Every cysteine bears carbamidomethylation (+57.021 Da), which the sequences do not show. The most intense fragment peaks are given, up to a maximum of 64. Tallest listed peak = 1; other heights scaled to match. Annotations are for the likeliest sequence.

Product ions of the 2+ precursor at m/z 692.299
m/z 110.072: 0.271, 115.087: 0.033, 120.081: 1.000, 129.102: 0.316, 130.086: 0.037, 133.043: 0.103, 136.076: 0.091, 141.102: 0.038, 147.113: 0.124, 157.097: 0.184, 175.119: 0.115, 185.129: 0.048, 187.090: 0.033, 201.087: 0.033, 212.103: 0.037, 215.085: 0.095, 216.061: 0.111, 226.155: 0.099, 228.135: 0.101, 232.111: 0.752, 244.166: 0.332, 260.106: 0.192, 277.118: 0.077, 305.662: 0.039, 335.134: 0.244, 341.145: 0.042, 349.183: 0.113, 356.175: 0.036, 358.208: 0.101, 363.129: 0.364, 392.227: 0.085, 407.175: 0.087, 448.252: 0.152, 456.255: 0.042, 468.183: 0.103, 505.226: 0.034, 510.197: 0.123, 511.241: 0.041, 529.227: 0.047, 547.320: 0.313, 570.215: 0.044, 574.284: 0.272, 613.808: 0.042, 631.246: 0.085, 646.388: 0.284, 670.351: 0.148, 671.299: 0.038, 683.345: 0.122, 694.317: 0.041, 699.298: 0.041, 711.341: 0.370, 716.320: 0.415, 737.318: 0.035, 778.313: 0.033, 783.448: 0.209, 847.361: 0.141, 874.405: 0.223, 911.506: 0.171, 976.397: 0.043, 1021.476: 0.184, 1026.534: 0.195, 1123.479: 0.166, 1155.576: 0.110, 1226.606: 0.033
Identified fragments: 147.113 y1, 244.166 y2, 358.208 y3, 574.284 y5, 711.341 y6, 356.175 y6^2+, 874.405 y7, 1021.476 y8, 511.241 y8^2+, 216.061 b2, 363.129 b3, 510.197 b4, 129.102 y1-18, 130.086 y1-17, 226.155 y2-18, 694.317 y6-17, 335.134 a3, 212.103 int(NP), 341.145 int(ENP), 468.183 int(HSEN), 110.072 imm. H, 120.081 imm. F, 136.076 imm. Y
Top candidate: [Carbamyl]-GDFFYHSENPK (90%)
PTMs: carbamylation on the N-terminus
Calculated monoisotopic mass: 1382.5891 Da
Matched intensity: 47%
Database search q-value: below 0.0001
Protein match: Transmembrane protein 43 (Tmem43, Q9DBS1)
Protein positions: 222-232
Species: Mus musculus
Observed mass: 1382.583 Da

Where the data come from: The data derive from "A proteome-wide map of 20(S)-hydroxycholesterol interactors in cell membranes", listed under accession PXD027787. Derived from Mus musculus. Sample conditions: strain: NIH3T3; material: cell lysate; extract: biotinylated 20(S)-hydroxycholesterol probe pulldown. Digestion protease: trypsin. Fragmentation was carried out by HCD.